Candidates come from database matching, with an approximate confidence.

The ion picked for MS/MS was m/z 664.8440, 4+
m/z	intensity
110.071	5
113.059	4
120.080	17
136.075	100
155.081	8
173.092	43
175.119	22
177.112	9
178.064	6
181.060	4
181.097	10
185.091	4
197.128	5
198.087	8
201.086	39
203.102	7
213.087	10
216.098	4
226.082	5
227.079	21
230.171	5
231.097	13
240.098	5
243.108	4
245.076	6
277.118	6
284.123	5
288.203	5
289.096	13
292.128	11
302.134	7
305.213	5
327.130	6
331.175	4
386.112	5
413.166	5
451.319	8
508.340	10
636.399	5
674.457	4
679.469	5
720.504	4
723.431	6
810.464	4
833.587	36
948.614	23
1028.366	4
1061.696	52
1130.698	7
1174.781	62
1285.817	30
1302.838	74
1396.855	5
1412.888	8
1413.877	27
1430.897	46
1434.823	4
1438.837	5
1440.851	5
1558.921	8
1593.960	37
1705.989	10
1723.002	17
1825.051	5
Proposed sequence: AETEC[Carbamidomethyl]QNTEYQQLLDIK[TMTpro]IR (prob. 99%)
PTMs: carbamidomethylation on C5 and a TMTpro tag on K17 | Molecular formula: C107[13C]7H187N29[15N]2O39S | Mass error: -1.1 ppm | Matched intensity: 77% | Backbone bonds with an ion: 13 of 18 | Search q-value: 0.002 | Source protein: Keratin, type I cytoskeletal 10 (KRT10, P13645) | Position in protein: 423-441 | Taxon: Homo sapiens | Observed mass: 2655.347 Da | Order not shown by the fragments: A1-E2, E4-T8
Fragment ions: 136.075 Y immonium; 173.092 a(2); 175.119 y(1); 198.087 int(NT-H2O); 201.086 b(2); 203.102 int(ET-CO); 213.087 int(ET-H2O); 216.098 int(NT); 231.097 int(ET); 243.108 int(QN); 284.123 b(3)-H2O; 288.203 y(2); 289.096 int(C[Carbamidomethyl]Q); 292.128 int(YQ); 302.134 b(3); 305.213 tag ion; 413.166 b(4)-H2O; 720.504 y(3); 833.587 y(4); 948.614 y(5); 1061.696 y(6); 1174.781 y(7); 1285.817 y(8)-NH3; 1302.838 y(8); 1412.888 y(9)-H2O; 1413.877 y(9)-NH3; 1430.897 y(9); 1593.960 y(10); 1705.989 y(11)-NH3; 1723.002 y(11)

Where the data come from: Species: Rattus norvegicus. Photo-proximity labeling with antibody-conjugated flavin photocatalysts was used in live primary rat neurons to biotinylate and recover proteins near the GluA1 subunit of AMPA receptors. Enriched proteins were quantified by TMT multiplexed proteomics to find interactors, leading to a calcium sensor involved in homeostatic plasticity. Sample details: material: primary neurons. Protease for the digest: trypsin. Acquisition instrument: Orbitrap Exploris 480. Multiply charged fragments may be listed at their singly charged m/z, since the data were charge-deconvoluted.